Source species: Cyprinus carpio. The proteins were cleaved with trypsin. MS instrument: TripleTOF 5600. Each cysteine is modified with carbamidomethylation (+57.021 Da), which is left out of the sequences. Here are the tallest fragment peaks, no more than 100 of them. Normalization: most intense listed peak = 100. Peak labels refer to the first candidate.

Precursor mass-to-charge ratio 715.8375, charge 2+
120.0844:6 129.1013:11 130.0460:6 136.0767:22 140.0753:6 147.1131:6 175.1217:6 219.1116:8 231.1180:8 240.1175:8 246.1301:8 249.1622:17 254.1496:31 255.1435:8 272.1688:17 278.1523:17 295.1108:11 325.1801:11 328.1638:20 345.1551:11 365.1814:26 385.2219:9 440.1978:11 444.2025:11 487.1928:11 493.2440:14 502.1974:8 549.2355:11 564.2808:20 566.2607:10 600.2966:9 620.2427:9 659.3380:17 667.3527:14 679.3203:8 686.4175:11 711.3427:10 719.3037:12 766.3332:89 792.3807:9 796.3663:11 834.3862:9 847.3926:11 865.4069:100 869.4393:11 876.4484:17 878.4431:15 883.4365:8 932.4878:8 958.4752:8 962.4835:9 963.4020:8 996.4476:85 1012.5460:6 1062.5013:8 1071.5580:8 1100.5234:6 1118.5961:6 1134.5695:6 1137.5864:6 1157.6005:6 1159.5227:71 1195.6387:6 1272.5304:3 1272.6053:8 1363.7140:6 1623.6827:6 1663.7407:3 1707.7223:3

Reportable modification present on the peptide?
No modifications to list.

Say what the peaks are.
- 147.1131: y1
- 278.1523: y2
- 365.1814: y3
- 493.2440: y5
- 564.2808: y6
- 679.3203: y7
- 766.3332: y8
- 865.4069: y9
- 996.4476: y10
- 1159.5227: y11
- 1272.6053: y12
- 566.2607: b5
- 129.1013: y1-H2O
- 847.3926: y9-H2O
- 254.1496: b3-H2O
- 231.1180: internal MV
- 295.1108: internal YM
- 136.0767: imm. Y

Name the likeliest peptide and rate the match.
{"GTLYMVSDAAGSMK": "near certain"}

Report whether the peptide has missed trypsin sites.
No missed cleavages.

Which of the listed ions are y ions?
y1, y2, y3, y5, y6, y7, y8, y9, y10, y11 and y12.